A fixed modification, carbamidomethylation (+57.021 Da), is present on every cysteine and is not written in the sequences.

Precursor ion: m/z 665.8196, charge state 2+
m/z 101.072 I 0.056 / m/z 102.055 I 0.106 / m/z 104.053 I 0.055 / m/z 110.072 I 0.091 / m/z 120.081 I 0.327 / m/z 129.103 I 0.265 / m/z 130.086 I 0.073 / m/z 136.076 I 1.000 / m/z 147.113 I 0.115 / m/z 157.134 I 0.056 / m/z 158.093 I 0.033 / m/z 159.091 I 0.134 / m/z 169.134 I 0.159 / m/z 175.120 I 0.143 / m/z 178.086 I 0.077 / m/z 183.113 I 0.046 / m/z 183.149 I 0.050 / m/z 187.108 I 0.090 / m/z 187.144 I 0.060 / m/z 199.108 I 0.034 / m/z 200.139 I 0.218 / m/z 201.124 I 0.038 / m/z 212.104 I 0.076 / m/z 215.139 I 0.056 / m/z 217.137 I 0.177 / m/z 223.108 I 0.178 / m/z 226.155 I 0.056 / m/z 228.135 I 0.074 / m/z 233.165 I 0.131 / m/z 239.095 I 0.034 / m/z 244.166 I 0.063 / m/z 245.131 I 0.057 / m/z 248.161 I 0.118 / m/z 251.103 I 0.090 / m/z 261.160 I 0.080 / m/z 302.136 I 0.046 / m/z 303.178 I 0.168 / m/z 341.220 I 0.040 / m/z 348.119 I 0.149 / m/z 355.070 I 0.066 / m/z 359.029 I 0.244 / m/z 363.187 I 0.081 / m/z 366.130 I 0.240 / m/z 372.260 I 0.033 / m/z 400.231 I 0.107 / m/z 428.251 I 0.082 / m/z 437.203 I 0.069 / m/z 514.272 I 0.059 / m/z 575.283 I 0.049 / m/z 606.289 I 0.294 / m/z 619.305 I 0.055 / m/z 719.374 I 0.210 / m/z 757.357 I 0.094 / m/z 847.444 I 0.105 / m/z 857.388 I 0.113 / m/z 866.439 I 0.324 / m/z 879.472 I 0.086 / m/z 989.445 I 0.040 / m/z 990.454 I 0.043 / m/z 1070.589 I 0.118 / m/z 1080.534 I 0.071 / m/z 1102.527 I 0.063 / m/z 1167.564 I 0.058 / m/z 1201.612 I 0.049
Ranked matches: {"YSDVFLGWDTK": "firm"}
PTMs: none
Theoretical neutral mass: 1329.6241 Da
Mass error: +0.4 ppm
Share of listed intensity explained: 53%
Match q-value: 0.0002
Protein match: non-specific serine/threonine protein kinase (Tb09.211.4890, Q38D21)
Protein positions: 53-63
Taxon: Trypanosoma brucei
Observed mass: 1329.625 Da
Residues whose order the peaks leave open: G7-W8
Ion assignments: 120.081 is Imm-F, 129.103 is y1-H2O, 130.086 is y1-NH3, 136.076 is Imm-Y, 147.113 is y1, 159.091 is Imm-W, 223.108 is a2, 233.165 is FL-CO internal, 248.161 is y2, 251.103 is b2, 261.160 is FL internal, 302.136 is SDV internal, 348.119 is b3-H2O, 363.187 is y3, 366.130 is b3, 575.283 is y10-H2O^2, 606.289 is y5, 719.374 is y6, 866.439 is y7, 1080.534 is y9, 1167.564 is y10

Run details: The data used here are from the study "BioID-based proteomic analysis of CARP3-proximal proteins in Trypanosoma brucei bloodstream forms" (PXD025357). Organism of origin: Trypanosoma brucei. Recorded for this sample: material: cells; time: bloodstream form. The enzyme used for digestion was trypsin. The mass spectrometer used for acquisition was Q Exactive. Fragments with a clear isotope pattern were recalculated as singly charged ions.